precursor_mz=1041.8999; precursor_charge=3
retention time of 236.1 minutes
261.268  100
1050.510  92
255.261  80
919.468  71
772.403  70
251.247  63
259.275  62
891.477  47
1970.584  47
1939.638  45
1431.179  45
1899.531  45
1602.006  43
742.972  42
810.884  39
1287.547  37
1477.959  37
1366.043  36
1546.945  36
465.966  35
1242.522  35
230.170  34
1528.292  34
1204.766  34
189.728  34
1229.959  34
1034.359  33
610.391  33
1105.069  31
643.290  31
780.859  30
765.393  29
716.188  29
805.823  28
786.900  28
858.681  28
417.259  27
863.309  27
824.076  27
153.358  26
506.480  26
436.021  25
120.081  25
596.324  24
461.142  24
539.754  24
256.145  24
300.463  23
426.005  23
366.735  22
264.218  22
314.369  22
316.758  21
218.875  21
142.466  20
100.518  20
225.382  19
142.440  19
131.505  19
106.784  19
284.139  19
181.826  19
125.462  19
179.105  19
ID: (+229.16)-DLEQGFMPWLMDQVTEQLK(+229.16)K(+229.16)
Reliability: fairly high, 90%
Formula: C133[13C]12H230N29[15N]3O39S2
Theoretical neutral mass: 3122.6753 Da
Share of listed intensity explained: 17%
Backbone bonds with an ion: 4 of 19
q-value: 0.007
Protein: Radial spoke 3 protein (MGAL_10B012158, A0A8B6HJ18)
Protein positions: 289-308
Taxon: Mytilus galloprovincialis
Measured neutral mass: 3122.678 Da
Stretches of unproven order: D1-G5, P8-V14, T15-K20
Annotated peaks: 120.081 -> imm F, 230.170 -> whole tag, 772.403 -> b(5), 891.477 -> a(6), 919.468 -> b(6), 1050.510 -> b(7), 1204.766 -> y(6)

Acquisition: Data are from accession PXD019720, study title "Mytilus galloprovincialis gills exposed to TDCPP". Taxonomy: Mytilus galloprovincialis. Sample details: run type: fraction series; material: gills; mixed conditions: control, solvent control (acetone) and TDCPP 10 µg/L at 7 and 28 days; extract: high pH reversed-phase peptide fraction; fraction: fraction 7. Peptides were generated by digestion with trypsin. Instrument for these spectra: LTQ Orbitrap Elite.